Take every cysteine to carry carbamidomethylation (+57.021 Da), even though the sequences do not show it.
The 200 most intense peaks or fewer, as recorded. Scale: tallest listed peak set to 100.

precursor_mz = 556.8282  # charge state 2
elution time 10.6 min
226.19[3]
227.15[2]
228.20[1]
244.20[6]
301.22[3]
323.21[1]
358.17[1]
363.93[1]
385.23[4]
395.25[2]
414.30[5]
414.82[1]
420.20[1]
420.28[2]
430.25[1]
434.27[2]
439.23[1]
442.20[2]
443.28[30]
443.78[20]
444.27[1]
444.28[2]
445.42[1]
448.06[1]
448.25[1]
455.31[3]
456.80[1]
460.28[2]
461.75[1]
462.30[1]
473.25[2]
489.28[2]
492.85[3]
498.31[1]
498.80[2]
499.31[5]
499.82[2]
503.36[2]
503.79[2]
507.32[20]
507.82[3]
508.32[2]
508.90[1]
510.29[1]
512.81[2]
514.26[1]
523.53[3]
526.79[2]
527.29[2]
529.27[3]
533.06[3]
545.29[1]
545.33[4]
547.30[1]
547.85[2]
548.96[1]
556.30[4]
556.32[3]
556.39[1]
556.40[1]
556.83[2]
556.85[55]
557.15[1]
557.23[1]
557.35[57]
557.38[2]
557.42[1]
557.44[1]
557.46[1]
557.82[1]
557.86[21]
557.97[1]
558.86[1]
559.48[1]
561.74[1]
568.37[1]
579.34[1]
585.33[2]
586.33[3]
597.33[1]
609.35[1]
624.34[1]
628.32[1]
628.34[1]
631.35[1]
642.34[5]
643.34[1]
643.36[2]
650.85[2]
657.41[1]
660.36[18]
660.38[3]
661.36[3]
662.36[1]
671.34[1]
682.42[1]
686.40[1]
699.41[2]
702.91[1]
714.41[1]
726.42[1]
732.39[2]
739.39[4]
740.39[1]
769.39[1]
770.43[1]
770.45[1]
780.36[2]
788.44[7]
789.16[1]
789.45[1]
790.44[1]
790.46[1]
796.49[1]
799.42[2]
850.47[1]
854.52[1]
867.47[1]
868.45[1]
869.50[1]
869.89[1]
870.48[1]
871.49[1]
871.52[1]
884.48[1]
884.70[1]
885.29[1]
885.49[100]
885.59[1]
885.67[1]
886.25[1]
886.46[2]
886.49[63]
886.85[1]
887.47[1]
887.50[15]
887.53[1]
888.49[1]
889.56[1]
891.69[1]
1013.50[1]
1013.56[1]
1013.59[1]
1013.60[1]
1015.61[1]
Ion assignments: 226.19 = y2-H2O, 244.20 = y2, 301.22 = y3, 414.30 = y4, 443.28 = y8²⁺, 507.32 = y9²⁺, 545.33 = y5, 547.85 = parent-H2O²⁺, 642.34 = y6-H2O, 643.34 = y6-H2O M+1, 660.36 = y6, 788.44 = y7, 885.49 = y8
Call: VKPKDMLGPK, probability 99%
PTMs: none | Theoretical neutral mass: 1111.6424 Da | Error: -0.5 ppm | Matched intensity: 34% | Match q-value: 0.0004 | Protein match: Fumarate hydratase, mitochondrial (FH, P07954) | Position in protein: 501-510 | Protein's organism: Homo sapiens | Measured neutral mass: 1111.642 Da | Order taken from the database: P9-K10

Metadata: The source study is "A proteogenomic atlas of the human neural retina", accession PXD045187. Sample species: Homo sapiens. The sample: material: neural retina; clinical group: healthy (no visual impairment). The peptides come from proteins digested with chymotrypsin. MS/MS acquired on timsTOF Pro 2. Fragment tolerance: 0.5 m/z.